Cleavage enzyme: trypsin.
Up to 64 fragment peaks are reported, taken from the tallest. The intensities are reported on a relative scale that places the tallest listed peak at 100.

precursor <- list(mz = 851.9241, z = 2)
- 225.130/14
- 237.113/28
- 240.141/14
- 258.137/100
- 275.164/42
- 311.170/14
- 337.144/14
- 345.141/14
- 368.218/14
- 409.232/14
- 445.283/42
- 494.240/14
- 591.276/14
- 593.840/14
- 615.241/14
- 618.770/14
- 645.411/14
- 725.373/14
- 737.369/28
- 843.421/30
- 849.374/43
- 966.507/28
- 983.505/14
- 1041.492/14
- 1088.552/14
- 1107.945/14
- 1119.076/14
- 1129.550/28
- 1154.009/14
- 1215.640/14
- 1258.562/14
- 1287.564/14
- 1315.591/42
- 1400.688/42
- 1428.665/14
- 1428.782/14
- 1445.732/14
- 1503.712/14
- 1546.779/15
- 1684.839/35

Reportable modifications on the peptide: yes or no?
The answer is no.

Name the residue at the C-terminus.
Lysine [K].

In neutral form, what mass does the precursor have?
The value is 1701.834 Da, the product of (m/z − 1.00728) and 2.

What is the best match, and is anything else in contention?
RPQPEEGATYEGIQK
Posterior probability: 99%

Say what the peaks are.
y2-NH3 (258.137) | y2 (275.164) | y4 (445.283) | b12 (1315.591) | a13 (1400.688) | p-NH3^2 (843.421) | b6 (737.369) | y9 (966.507) | b10 (1129.550) | y14 (1546.779) | b5-NH3 (591.276) | y13^2 (725.373) | b11 (1258.562) | b13 (1428.665)

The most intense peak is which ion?
Assignment for m/z 258.137: y2-NH3, i.e. the last 2 residues (QK), charge 1+ after loss of ammonia.

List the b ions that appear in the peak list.
b6, b10, b11, b12 and b13.

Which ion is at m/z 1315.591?
You are looking at b12 at m/z 1315.591, which corresponds to the first 12 residues (RPQPEEGATYEG), charge 1+.

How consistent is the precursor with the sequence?
The mass error is +0.8 ppm, as the calculated m/z is 851.9234.